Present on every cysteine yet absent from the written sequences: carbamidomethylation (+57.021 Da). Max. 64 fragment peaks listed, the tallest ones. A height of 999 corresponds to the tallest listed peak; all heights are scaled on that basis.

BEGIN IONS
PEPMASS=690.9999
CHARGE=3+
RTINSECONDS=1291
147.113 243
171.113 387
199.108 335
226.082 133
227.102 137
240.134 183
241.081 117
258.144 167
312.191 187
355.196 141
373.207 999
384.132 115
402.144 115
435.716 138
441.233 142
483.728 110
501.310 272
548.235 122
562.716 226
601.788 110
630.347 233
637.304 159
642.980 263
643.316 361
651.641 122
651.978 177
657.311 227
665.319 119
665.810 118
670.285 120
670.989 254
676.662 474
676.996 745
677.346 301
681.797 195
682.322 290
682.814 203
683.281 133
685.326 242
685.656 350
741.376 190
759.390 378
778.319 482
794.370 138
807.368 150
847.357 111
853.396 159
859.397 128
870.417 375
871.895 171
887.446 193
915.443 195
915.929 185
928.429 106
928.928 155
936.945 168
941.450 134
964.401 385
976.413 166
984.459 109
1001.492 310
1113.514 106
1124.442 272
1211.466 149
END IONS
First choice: (+43.01)-TPLEKEEAENQEEKPEK, 99%
Calculated mass: 2069.9753 Da
Precursor mass error: +1.2 ppm
Intensity explained: 40%
Bonds covered: 14 of 16
Source protein: Chromodomain-helicase-DNA-binding protein 3 (CHD3, Q12873)
Position in protein: 1569-1585
Residues whose order the peaks leave open: K5-E6, P15-E16
Explained peaks:
147.113: y1
258.144: y2-H2O
355.196: b3
373.207: y3
435.716: b7 2+
501.310: y4
630.347: y5
642.980: y16 3+
643.316: y16 3+ isotope
665.810: y11 2+
685.326: parent-NH3 3+
685.656: parent-NH3 3+ isotope
741.376: b6
759.390: y6
794.370: y13 2+
853.396: b7-NH3
870.417: b7
887.446: y7
915.443: y15 2+
941.450: b8
984.459: y8-NH3
1001.492: y8
1113.514: y9-NH3

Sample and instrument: Species: Homo sapiens. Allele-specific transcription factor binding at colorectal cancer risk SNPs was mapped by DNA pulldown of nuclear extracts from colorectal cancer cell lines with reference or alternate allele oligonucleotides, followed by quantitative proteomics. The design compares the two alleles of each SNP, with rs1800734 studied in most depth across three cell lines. Experimental condition: strain: LoVo. Cleavage enzyme: trypsin. Acquired with HCD fragmentation.